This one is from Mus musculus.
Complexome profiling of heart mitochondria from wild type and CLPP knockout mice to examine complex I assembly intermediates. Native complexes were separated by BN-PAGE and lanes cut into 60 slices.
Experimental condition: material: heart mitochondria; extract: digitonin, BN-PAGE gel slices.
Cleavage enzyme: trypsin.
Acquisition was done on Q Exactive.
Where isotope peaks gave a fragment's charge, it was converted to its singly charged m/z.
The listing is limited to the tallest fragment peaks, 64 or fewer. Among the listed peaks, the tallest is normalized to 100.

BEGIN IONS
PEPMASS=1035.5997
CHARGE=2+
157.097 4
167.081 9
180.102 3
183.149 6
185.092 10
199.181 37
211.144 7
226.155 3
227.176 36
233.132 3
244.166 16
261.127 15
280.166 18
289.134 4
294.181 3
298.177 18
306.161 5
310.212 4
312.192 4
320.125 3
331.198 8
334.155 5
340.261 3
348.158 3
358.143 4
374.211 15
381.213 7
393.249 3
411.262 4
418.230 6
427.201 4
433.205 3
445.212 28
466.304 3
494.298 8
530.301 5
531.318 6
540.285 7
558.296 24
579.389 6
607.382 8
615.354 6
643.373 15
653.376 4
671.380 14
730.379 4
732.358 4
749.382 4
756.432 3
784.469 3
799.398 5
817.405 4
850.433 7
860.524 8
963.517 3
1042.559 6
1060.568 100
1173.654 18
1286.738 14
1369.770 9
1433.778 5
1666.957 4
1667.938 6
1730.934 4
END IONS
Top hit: IILPSLM(+15.99)LLPLTW(+31.99)LSSPK - 0.90
Mods: oxidation on M7 and dioxidation on W13
Monoisotopic mass: 2069.1846 Da
Explained intensity: 79%
Fragment ions: PS-CO internal = 157.10, PS-H2O internal = 167.08, LP-CO internal = 183.15, PS internal = 185.09, a2 = 199.18, LP internal = 211.14, y2-H2O = 226.16, b2 = 227.18, LM(+15.99)-CO internal = 233.13, y2 = 244.17, LM(+15.99) internal = 261.13, LPS-H2O internal = 280.17, PLT-H2O internal = 294.18, LPS internal = 298.18, PLT internal = 312.19, TW(+31.99) internal = 320.13, y3 = 331.20, b3 = 340.26, SLM(+15.99) internal = 348.16, LM(+15.99)L internal = 374.21, ILPS internal = 411.26, y4 = 418.23, PSLM(+15.99) internal = 445.21, y5 = 531.32, PSLM(+15.99)L internal = 558.30, PSLM(+15.99)LL internal = 671.38, PLTW(+31.99)LS internal = 730.38, y6-NH3 = 732.36, y6 = 749.38, b7 = 784.47, y7 = 850.43, y8 = 963.52, y9-H2O = 1042.56, y9 = 1060.57, y10 = 1173.65, y11 = 1286.74, y12-CH4SO = 1369.77, y12 = 1433.78, y15 = 1730.93